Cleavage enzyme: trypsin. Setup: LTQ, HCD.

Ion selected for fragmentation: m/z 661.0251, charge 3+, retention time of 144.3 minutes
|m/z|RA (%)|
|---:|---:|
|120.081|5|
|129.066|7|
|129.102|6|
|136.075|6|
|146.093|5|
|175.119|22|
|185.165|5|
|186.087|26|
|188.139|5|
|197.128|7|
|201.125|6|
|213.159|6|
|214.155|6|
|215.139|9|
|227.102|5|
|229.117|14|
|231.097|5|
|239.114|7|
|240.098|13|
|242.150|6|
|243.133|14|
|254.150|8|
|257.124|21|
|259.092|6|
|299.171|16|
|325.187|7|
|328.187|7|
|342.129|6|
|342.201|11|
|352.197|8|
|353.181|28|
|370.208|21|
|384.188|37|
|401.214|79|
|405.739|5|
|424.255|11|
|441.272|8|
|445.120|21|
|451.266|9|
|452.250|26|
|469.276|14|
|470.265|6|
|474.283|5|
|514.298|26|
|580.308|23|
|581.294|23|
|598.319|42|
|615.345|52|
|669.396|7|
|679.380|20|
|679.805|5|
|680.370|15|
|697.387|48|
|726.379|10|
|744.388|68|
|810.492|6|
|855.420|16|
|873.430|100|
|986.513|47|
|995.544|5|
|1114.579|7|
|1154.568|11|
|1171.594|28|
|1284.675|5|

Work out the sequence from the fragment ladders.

Neutral precursor mass: 1980.053 Da, from m/z 661.0251 at charge 3+.

y ions: C-terminus first, starting mass water plus a proton (19.018):
y1 175.119: +156.101 = R
y3 401.214: +226.095 = a gap (could be E + P, in either order)
y4 514.298: +113.084 = L/I
y5 615.345: +101.047 = T
y6 744.388: +129.043 = E
y7 873.430: +129.042 = E
y8 986.513: +113.083 = L/I
y9 1114.579: +128.066 = Q
y10 1171.594: +57.015 = G
y11 1284.675: +113.081 = L/I
What is left from the last y ion to MH+: 696.39 = an open gap

The b series is read from the N-terminus and starts from a proton (1.007):
b2 257.124: +256.117 = a mass that would fit Q + Q
b3 370.208: +113.084 = L/I
b4 469.276: +99.068 = V
b5 598.319: +129.043 = E
b6 697.387: +99.068 = V
b 995.544: +298.157 = an open gap

That gives {256.117}LVEVLGQLEETL{226.095}R; these steps do not settle the rest. L is written for L/I.

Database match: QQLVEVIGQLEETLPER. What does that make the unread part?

QQ weighs 256.117, for the gap of 256.117.
PE weighs 226.095, for the gap of 226.095.
The whole peptide comes to 1980.053 Da, against 1980.053 measured.

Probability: 0.99
Ions assigned: 175.12 y1, 185.17 LV-CO internal, 186.09 GQ internal, 197.13 TL-H2O internal, 201.13 VE-CO internal, 213.16 LV internal, 214.16 QL-CO internal, 215.14 TL internal, 227.10 PE internal, 229.12 VE internal, 231.10 ET internal, 239.11 b2-H2O, 240.10 b2-NH3, 242.15 QL internal, 243.13 LE internal, 257.12 b2, 259.09 EE internal, 299.17 y5-H2O++, 328.19 VEV internal, 342.20 LVE internal, 352.20 b3-H2O, 353.18 b3-NH3, 370.21 b3, 384.19 y3-NH3, 401.21 y3, 441.27 LVEV internal, 451.27 b4-H2O, 452.25 b4-NH3, 469.28 b4, 514.30 y4, 580.31 b5-H2O, 581.29 b5-NH3, 598.32 b5, 615.35 y5, 669.40 a6, 679.38 b6-H2O, 697.39 b6, 726.38 y6-H2O, 744.39 y6, 855.42 y7-H2O, 873.43 y7, 986.51 y8, 995.54 b9, 1114.58 y9, 1154.57 y10-NH3, 1171.59 y10, 1284.68 y11